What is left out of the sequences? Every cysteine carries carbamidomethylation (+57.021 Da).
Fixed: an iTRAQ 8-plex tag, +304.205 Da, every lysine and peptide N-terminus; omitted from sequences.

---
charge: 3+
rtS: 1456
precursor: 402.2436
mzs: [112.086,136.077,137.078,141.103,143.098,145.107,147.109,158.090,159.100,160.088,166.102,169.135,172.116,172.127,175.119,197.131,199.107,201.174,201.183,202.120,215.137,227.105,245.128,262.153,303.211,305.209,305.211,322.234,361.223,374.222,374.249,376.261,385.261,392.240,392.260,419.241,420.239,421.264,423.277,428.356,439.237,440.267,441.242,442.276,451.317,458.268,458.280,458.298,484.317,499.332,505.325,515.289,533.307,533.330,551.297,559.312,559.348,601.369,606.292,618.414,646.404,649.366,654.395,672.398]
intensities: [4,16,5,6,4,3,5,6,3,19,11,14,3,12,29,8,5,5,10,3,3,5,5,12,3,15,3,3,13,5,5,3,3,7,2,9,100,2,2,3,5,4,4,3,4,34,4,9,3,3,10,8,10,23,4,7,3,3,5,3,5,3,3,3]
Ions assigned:
420.239 b1
458.268 y4
175.119 y1
533.330 b2
361.223 y3
262.153 y2
505.325 a2
392.240 a1
559.312 y5
158.090 y1-NH3
199.107 TP internal
245.128 y2-NH3
646.404 b3
112.086 immonium R-NH3
440.267 y4-H2O
441.242 y4-NH3
618.414 a3
672.398 y6
215.137 LT internal
305.211 tag ion
654.395 y6-H2O
Best candidate: DLLTPVSR (prob. 0.99)
Mods: only the fixed ones | Molecular formula: C46[13C]7H93N14[15N]O16 | Cleavages seen: 7 of 7 | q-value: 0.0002 | From protein: Alpha-ketoglutarate-dependent dioxygenase FTO (FTO, A0ABI7W0K1) | Position in protein: 89-96 | Species: Felis catus | Measured neutral mass: 1203.709 Da | Order not fixed by the main ion series: none

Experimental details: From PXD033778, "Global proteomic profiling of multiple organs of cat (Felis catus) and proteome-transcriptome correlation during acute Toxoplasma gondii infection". Organism: Felis catus. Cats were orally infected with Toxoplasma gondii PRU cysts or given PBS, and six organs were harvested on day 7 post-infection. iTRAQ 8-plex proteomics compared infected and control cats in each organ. Experimental condition: time: 7 days post-infection. The peptides come from proteins digested with trypsin. The peptides were measured on TripleTOF 5600.